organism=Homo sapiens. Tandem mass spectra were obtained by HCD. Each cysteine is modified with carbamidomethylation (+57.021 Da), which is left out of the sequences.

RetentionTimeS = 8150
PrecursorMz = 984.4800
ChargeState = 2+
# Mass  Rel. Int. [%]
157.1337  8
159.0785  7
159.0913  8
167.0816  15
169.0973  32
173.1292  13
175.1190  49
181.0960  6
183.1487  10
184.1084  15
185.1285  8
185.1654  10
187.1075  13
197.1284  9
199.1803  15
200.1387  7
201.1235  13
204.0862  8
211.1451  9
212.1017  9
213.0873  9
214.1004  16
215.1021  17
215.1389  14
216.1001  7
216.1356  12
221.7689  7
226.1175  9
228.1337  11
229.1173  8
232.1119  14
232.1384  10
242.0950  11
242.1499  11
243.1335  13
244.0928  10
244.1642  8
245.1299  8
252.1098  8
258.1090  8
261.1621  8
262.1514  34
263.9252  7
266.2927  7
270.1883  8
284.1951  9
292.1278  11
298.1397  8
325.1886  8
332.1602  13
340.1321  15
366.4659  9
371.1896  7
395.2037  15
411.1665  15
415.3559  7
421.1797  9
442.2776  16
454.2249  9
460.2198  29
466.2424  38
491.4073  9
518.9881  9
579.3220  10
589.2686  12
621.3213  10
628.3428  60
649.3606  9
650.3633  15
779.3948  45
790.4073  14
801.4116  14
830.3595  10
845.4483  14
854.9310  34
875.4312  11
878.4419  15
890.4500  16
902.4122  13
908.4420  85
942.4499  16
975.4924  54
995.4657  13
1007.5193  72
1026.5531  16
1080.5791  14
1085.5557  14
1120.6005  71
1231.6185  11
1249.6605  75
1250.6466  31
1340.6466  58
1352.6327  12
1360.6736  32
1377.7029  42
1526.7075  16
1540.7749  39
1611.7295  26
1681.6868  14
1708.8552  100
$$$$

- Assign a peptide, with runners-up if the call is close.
  QMPAYQELVEEAIAYGR, probability 99%

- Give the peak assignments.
  y1 +R 175.1190
y2 +G 232.1384
y3 +Y 395.2037
y4 +A 466.2424
y5 +I 579.3220
y6 +A 650.3633
y7 +E 779.3948
y8 +E 908.4420
y9 +V 1007.5193
y10 +L 1120.6005
y11 +E 1249.6605
y12 +Q 1377.7029
y13 +Y 1540.7749
y15 +PA 1708.8552
y15(2+) 854.9310
y8-H2O 890.4500
y11-H2O 1231.6185
y12-NH3 1360.6736
b2-H2O 242.0950
b3-NH3 340.1321
b4-NH3 411.1665
b7-H2O 830.3595
a2 232.1119
precursor-H2O(2+) 975.4924
internal AI-CO 157.1337
internal PA 169.0973
internal AI 185.1285
internal VE-CO 201.1235
internal EL-CO 215.1389
internal VE 229.1173
internal EL 243.1335
internal QE 258.1090
internal YQ 292.1278
internal PAY 332.1602
internal QEL 371.1896
internal PAYQ 460.2198

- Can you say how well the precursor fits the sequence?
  -0.2 ppm, based on a calculated m/z of 984.4802.